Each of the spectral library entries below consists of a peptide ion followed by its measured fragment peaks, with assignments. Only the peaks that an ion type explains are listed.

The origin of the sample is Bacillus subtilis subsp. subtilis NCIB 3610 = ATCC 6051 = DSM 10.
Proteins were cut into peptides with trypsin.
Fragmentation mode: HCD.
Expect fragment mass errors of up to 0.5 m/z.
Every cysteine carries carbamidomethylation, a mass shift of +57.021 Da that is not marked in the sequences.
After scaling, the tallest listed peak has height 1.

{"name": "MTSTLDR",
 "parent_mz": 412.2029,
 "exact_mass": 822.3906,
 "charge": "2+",
 "mz_values": [205.15,215.12,233.16,272.14,273.15,290.19,302.14,386.20,504.21,505.25,573.22,591.23,592.23,674.30,692.21,693.19],
 "intensity_values": [0.28,0.06,0.14,0.02,0.05,0.06,0.04,0.04,0.18,0.03,0.05,1.00,0.17,0.06,0.69,0.13],
 "assignment": ["a2","b2-18","b2","y2-18","y2-17","y2","b3-18","y3-17","y4","y4 13C","y5-18","y5","y5 13C","y6-18","y6","y6 13C"]}
Match probability: 99%